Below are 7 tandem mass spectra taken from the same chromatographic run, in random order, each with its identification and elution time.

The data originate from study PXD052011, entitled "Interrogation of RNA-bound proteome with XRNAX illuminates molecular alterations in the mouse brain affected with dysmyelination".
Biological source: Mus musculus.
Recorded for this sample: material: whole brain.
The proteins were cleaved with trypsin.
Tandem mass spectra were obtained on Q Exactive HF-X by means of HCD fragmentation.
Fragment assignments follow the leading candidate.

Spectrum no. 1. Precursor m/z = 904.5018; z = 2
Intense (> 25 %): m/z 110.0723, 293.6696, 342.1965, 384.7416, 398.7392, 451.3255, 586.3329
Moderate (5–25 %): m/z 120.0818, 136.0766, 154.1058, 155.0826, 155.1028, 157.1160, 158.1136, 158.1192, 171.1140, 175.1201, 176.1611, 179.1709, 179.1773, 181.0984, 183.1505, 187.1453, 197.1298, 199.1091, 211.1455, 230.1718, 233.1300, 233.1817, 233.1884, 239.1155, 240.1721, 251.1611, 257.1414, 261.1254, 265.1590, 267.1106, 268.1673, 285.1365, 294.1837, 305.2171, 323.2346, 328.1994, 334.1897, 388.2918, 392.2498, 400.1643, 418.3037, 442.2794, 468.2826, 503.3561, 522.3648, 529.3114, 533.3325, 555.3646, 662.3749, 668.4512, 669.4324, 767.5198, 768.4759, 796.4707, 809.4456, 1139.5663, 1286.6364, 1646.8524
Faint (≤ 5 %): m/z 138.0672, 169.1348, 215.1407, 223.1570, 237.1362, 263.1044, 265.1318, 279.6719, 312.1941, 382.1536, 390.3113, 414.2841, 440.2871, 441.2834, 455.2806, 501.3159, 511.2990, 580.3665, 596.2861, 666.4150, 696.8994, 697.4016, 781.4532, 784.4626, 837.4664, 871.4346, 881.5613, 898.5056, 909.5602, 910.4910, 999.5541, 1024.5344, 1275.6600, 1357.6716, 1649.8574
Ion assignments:
451.3255	y1
522.3648	y2
669.4324	y3
784.4626	y4
898.5056	y5
999.5541	y6
1275.6600	y8
418.3037	b1
533.3325	b2
662.3749	b3
809.4456	b4
910.4910	b5
1024.5344	b6
1139.5663	b7
1286.6364	b8
1357.6716	b9
390.3113	a1
781.4532	a4
120.0818	immonium F
305.2171	whole tag
ID: [+304.2071]-LDEFTNDFAK[+304.2071]
Confidence: secure, 99%
Close rivals: none in contention
RT (min): 66.3

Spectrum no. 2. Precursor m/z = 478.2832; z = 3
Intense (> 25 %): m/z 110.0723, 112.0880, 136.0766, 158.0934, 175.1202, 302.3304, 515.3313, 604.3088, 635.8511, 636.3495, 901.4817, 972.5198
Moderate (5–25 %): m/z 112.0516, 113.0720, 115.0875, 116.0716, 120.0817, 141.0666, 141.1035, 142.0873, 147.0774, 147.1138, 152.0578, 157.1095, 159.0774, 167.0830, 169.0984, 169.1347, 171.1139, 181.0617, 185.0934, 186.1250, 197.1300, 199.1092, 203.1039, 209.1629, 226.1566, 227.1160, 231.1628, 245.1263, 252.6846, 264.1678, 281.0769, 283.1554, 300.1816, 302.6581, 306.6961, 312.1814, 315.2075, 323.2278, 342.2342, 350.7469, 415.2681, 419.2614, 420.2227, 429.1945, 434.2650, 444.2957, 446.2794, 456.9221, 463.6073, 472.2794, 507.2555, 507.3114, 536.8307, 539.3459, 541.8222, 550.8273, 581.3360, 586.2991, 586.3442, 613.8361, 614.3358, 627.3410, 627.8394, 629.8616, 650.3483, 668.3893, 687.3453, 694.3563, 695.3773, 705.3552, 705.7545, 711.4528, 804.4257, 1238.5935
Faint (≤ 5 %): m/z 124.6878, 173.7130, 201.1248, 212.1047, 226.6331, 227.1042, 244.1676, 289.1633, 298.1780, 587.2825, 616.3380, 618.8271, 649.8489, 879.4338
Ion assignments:
175.1202	y1
420.2227	y4
507.2555	y5
604.3088	y6
302.6581	y6^2+
705.3552	y7
804.4257	y8
901.4817	y9
972.5198	y10
231.1628	b1^2+
315.2075	b3^2+
415.2681	b5^2+
507.3114	b7^2+
550.8273	b8^2+
586.3442	b9^2+
629.8616	b10^2+
157.1095	y1-H2O
158.0934	y1-NH3
245.1263	y2-NH3
586.2991	y6-H2O
587.2825	y6-NH3
687.3453	y7-H2O
515.3313	b2-NH3
306.6961	b3-NH3^2+
711.4528	b4-NH3
541.8222	b8-H2O^2+
472.2794	parent-H2O^3+
298.1780	internal-PVT
112.0880	immonium R-NH3
ID: [+304.2071]-RAPVTPSSASR
Confidence: secure, 99%
Close rivals: none in contention
RT (min): 24.5

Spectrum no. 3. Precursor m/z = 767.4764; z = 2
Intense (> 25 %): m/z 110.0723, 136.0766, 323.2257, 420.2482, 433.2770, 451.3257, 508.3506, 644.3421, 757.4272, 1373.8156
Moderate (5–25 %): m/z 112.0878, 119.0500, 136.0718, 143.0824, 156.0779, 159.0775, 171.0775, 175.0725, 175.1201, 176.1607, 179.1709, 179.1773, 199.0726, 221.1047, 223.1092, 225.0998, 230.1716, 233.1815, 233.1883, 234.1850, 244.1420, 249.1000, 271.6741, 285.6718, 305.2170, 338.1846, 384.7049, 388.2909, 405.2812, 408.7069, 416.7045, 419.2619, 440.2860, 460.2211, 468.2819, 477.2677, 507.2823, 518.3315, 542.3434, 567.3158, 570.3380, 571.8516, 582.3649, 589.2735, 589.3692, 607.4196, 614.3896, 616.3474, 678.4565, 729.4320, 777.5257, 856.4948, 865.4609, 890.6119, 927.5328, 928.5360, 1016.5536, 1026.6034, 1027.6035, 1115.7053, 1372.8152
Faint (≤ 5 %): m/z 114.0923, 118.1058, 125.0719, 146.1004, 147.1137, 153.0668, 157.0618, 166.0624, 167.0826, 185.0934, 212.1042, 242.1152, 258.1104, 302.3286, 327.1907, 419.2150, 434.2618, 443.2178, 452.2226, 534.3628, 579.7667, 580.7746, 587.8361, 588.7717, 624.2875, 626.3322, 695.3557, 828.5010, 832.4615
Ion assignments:
451.3257	y1
508.3506	y2
607.4196	y3
678.4565	y4
777.5257	y5
890.6119	y6
420.2482	b1
507.2823	b2
644.3421	b3
757.4272	b4
856.4948	b5
927.5328	b6
1026.6034	b7
626.3322	b3-H2O
616.3474	a3
729.4320	a4
828.5010	a5
338.1846	internal-SHL
110.0723	immonium H
305.2170	whole tag
928.5360	b6 M+1
1027.6035	b7 M+1
ID: [+304.2071]-DSHLVAVGK[+304.2071]
Confidence: secure, 99%
Close rivals: none in contention
RT (min): 40.4

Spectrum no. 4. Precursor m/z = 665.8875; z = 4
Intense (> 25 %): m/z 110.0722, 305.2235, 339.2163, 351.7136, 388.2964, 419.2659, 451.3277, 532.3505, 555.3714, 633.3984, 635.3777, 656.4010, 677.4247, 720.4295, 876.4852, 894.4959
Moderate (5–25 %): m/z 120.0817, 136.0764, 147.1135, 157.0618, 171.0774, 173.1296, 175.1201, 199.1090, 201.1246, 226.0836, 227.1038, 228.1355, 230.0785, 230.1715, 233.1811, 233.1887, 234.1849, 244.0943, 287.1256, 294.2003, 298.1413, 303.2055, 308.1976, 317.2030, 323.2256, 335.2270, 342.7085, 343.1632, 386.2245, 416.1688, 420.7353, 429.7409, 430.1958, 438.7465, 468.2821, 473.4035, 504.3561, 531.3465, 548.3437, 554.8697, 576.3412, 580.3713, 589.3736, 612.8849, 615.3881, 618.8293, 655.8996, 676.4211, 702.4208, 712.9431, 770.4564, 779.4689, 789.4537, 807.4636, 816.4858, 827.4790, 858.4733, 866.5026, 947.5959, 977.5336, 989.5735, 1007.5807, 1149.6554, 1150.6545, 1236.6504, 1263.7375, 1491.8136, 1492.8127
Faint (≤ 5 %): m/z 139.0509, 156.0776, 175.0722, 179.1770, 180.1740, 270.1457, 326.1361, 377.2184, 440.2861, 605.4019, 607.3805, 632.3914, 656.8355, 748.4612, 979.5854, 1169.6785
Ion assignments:
451.3277	y1
580.3713	y2
677.4247	y3
339.2163	y3^2+
555.3714	y4^2+
612.8849	y5^2+
656.4010	y6^2+
712.9431	y7^2+
770.4564	y8^2+
827.4790	y9^2+
419.2659	b1
532.3505	b2
633.3984	b3
720.4295	b4
807.4636	b5
894.4959	b6
1007.5807	b7
1236.6504	b9
615.3881	b3-H2O
702.4208	b4-H2O
789.4537	b5-H2O
876.4852	b6-H2O
989.5735	b7-H2O
504.3561	a2
605.4019	a3
779.4689	a5
866.5026	a6
979.5854	a7
157.0618	internal-SS-H2O
173.1296	internal-SL-CO
175.0722	internal-SS
199.1090	internal-PE-CO
201.1246	internal-SL
227.1038	internal-PE
228.1355	internal-LN
230.0785	internal-ND
343.1632	internal-LND
430.1958	internal-SLND
548.3437	internal-DK[+304.2071]
635.3777	internal-SDK[+304.2071]
748.4612	internal-ISDK[+304.2071]
ID: [+304.2071]-NLTSSSLNDISDK[+304.2071]PEK[+304.2071]
Confidence: secure, 99%
Close rivals: none in contention
RT (min): 50.3

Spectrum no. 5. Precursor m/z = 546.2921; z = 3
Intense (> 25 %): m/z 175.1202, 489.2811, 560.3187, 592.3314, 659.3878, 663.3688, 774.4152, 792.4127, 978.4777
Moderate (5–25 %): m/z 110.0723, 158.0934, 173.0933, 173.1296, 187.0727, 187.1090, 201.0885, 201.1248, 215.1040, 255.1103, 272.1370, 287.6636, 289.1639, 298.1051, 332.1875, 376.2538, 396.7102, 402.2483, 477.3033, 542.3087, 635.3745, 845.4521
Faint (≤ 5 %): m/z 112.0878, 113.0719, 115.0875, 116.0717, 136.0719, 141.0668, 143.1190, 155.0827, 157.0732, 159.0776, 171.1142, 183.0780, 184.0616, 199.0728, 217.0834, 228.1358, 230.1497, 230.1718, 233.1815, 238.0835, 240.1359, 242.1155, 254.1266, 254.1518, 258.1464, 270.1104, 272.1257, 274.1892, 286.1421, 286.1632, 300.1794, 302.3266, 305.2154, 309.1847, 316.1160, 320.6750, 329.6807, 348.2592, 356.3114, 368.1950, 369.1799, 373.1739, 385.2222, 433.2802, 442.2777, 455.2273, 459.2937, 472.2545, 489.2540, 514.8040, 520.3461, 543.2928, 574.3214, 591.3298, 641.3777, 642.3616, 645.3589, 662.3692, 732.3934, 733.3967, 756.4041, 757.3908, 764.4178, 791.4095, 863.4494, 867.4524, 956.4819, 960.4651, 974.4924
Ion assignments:
175.1202	y1
289.1639	y2
402.2483	y3
489.2811	y4
560.3187	y5
659.3878	y6
774.4152	y7
845.4521	y8
974.4924	y9
376.2538	b1
477.3033	b2
592.3314	b3
663.3688	b4
792.4127	b5
863.4494	b6
978.4777	b7
158.0934	y1-NH3
272.1370	y2-NH3
385.2222	y3-NH3
472.2545	y4-NH3
542.3087	y5-H2O
543.2928	y5-NH3
641.3777	y6-H2O
642.3616	y6-NH3
756.4041	y7-H2O
757.3908	y7-NH3
956.4819	y9-H2O
459.2937	b2-H2O
574.3214	b3-H2O
645.3589	b4-H2O
960.4651	b7-H2O
348.2592	a1
635.3745	a4
764.4178	a5
141.0668	internal-AS-H2O
143.1190	internal-VA-CO
159.0776	internal-AS
171.1142	internal-VA
173.0933	internal-AE-CO
173.1296	internal-SL-CO
183.0780	internal-AE-H2O
187.0727	internal-DA
187.1090	internal-DV-CO
199.0728	internal-TD-H2O
201.0885	internal-AE
201.1248	internal-SL
215.1040	internal-DV
217.0834	internal-TD
228.1358	internal-LN
240.1359	internal-VAS-H2O
258.1464	internal-VAS
272.1257	internal-AEA
286.1421	internal-ADV
298.1051	internal-DAE-H2O
316.1160	internal-DAE
373.1739	internal-DVAS
112.0878	immonium R-NH3
305.2154	whole tag
ID: [+304.2071]-ATDAEADVASLNR
Confidence: secure, 99%
Close rivals: none in contention
RT (min): 45.2

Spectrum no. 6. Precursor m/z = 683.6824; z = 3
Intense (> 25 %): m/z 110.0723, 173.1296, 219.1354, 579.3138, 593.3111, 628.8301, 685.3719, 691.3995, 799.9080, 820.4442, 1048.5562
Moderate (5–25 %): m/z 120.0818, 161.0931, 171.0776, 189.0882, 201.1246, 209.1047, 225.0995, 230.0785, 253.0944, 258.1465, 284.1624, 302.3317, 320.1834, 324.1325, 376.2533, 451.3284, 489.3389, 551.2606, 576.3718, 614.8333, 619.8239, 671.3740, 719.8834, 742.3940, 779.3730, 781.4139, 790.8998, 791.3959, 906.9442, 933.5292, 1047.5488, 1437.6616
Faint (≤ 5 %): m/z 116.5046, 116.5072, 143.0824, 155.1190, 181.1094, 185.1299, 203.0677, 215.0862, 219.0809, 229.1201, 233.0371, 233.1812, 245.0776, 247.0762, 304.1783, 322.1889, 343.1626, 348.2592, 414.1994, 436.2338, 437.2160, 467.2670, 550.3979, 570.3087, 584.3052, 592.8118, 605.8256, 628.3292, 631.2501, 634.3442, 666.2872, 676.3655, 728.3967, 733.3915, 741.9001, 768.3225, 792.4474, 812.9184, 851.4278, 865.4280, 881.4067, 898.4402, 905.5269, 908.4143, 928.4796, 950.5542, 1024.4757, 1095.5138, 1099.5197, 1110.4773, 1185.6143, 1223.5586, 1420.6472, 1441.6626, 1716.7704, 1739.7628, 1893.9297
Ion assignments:
219.1354	y2
320.1834	y3
376.2533	b1
489.3389	b2
576.3718	b3
691.3995	b4
820.4442	b5
933.5292	b6
1048.5562	b7
1185.6143	b8
593.3111	b8^2+
628.8301	b9^2+
685.3719	b10^2+
742.3940	b11^2+
799.9080	b12^2+
865.4280	b13^2+
201.1246	y2-H2O
584.3052	b8-H2O^2+
619.8239	b9-H2O^2+
676.3655	b10-H2O^2+
733.3915	b11-H2O^2+
790.8998	b12-H2O^2+
791.3959	b12-NH3^2+
906.9442	b14-H2O^2+
348.2592	a1
792.4474	a5
905.5269	a6
161.0931	internal-TS-CO
171.0776	internal-TS-H2O
181.1094	internal-HA-CO
185.1299	internal-AL
189.0882	internal-TS
203.0677	internal-SD
209.1047	internal-HA
219.0809	internal-DM-CO
225.0995	internal-DH-CO
229.1201	internal-LD
230.0785	internal-ND
245.0776	internal-DE
247.0762	internal-DM
253.0944	internal-DH
322.1889	internal-HAL
324.1325	internal-DHA
343.1626	internal-LND
414.1994	internal-ALND
436.2338	internal-HALN
437.2160	internal-LDHA
110.0723	immonium H
ID: [+304.2071]-AISDELDHALNDMTSI
Confidence: secure, 99%
Close rivals: none in contention
RT (min): 80.1

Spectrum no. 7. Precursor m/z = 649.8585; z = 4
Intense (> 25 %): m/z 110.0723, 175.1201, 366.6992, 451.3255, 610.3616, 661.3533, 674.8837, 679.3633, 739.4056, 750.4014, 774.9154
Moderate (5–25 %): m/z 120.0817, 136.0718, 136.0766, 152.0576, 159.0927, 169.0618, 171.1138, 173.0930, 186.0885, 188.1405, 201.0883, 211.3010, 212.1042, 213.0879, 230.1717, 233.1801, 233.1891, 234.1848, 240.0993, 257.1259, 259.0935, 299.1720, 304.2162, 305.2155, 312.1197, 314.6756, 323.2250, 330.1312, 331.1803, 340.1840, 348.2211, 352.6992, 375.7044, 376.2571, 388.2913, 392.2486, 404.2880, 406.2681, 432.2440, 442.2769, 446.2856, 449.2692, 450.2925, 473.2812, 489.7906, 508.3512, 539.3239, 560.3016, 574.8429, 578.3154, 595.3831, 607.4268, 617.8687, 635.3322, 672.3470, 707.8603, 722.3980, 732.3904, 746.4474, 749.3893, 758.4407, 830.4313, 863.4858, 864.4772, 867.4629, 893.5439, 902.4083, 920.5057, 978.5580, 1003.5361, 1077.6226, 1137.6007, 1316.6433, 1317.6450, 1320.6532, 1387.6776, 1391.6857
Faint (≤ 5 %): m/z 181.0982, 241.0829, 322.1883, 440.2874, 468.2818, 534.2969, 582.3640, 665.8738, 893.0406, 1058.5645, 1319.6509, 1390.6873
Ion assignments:
175.1201	y1
607.4268	y2
304.2162	y2^2+
489.7906	y6^2+
539.3239	y7^2+
574.8429	y8^2+
610.3616	y9^2+
674.8837	y10^2+
739.4056	y11^2+
867.4629	y14^2+
392.2486	b1
449.2692	b2
578.3154	b3
679.3633	b4
750.4014	b5
863.4858	b6
920.5057	b7
665.8738	y10-H2O^2+
560.3016	b3-H2O
661.3533	b4-H2O
732.3904	b5-H2O
171.1138	internal-LG
173.0930	internal-TA
186.0885	internal-GQ
201.0883	internal-AE
241.0829	internal-EE-H2O
257.1259	internal-GQA
259.0935	internal-EE
299.1720	internal-LGQ
312.1197	internal-AEE-H2O
330.1312	internal-AEE
305.2155	whole tag
ID: [+304.2071]-SGETALGQAEEAAVGQADK[+304.2071]R
Confidence: secure, 99%
Close rivals: none in contention
RT (min): 48.7